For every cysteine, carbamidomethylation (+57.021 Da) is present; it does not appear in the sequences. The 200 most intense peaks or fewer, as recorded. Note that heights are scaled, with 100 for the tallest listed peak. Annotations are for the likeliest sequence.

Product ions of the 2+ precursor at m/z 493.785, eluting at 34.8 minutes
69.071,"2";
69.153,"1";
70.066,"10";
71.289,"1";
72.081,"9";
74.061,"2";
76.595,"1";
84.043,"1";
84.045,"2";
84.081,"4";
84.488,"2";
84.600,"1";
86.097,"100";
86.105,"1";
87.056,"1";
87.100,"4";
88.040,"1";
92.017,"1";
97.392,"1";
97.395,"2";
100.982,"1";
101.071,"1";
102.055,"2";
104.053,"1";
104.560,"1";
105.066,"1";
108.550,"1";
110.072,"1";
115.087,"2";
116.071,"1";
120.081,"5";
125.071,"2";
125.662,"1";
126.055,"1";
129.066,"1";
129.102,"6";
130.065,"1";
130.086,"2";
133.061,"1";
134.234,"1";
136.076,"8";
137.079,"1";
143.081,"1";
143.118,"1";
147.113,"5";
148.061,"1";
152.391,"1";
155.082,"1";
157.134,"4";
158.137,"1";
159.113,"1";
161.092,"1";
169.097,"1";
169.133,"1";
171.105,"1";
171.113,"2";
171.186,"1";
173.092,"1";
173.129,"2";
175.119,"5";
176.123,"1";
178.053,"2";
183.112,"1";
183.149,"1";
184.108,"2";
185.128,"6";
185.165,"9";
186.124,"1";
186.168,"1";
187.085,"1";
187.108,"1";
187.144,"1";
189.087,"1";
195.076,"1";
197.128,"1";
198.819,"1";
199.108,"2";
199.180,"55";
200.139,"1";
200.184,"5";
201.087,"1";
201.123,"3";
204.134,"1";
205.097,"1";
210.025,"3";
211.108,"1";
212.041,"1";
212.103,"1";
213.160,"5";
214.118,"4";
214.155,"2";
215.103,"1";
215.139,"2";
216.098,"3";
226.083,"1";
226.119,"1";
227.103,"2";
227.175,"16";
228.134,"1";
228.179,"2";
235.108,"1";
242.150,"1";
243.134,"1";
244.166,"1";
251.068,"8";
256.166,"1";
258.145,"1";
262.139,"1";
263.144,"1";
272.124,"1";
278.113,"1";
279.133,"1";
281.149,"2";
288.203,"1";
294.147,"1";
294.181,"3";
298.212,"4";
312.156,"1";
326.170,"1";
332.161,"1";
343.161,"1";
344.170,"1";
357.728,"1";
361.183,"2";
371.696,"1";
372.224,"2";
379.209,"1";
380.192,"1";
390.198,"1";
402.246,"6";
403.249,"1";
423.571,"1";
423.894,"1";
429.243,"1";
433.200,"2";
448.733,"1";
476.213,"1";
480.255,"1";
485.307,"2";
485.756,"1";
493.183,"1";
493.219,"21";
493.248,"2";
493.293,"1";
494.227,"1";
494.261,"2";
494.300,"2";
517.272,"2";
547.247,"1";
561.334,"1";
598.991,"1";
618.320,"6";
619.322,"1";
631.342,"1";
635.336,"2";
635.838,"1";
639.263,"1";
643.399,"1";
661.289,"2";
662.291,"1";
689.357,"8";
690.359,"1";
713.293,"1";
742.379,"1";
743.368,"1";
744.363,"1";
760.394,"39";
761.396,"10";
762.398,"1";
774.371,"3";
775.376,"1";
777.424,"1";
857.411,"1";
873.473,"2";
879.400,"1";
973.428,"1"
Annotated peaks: [(175.119, "y1"), (288.203, "y2"), (402.246, "y3"), (517.272, "y4"), (618.320, "y5"), (689.357, "y6"), (760.394, "y7"), (873.473, "y8"), (227.175, "b2"), (298.212, "b3"), (742.379, "y7-H2O"), (743.368, "y7-NH3"), (371.696, "y7-H2O^2+"), (199.180, "a2"), (115.087, "int AA-CO"), (143.081, "int AA"), (155.082, "int AT-H2O"), (157.134, "int IA-CO"), (173.092, "int AT"), (185.128, "int IA"), (200.139, "int NI-CO"), (228.134, "int NI"), (256.166, "int IAA"), (343.161, "int DNI"), (74.061, "T immonium"), (86.097, "L/I immonium"), (87.056, "N immonium"), (88.040, "D immonium"), (87.100, "L/I immonium iso1"), (158.137, "int IA-CO iso1"), (176.123, "y1 iso1"), (200.184, "a2 iso1"), (228.179, "b2 iso1"), (403.249, "y3 iso1"), (619.322, "y5 iso1"), (690.359, "y6 iso1"), (761.396, "y7 iso1"), (762.398, "y7 iso2")]
Best match: IIAATDNIR (very high, 99%)
PTMs: none
Molecular formula: C42H75N13O14
Calculated mass: 985.5556 Da
From protein: THIF-type NAD/FAD binding fold domain-containing protein (PLOB_00035048, A0ABN8P2C7)
Position in protein: 713-721
Termini: one end was not made by the enzyme
Order taken from the database: none

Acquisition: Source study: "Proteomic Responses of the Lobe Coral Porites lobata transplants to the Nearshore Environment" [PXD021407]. Sampled organism(s): Porites lobata. Coral host S9 fraction in 6 M urea, centrifuged to remove zooxanthellae; reduced, alkylated, trypsin-digested; nanoLC C18 (5-35% acetonitrile, 90 min) on Q Exactive, top-20 DDA, triplicate injections, QC every 5th injection. Sample conditions: material: coral fragment; extract: host S9 post-mitochondrial protein fraction, tryptic digest. Protease used: trypsin. The mass spectrometer used was Q Exactive, with HCD as the fragmentation method.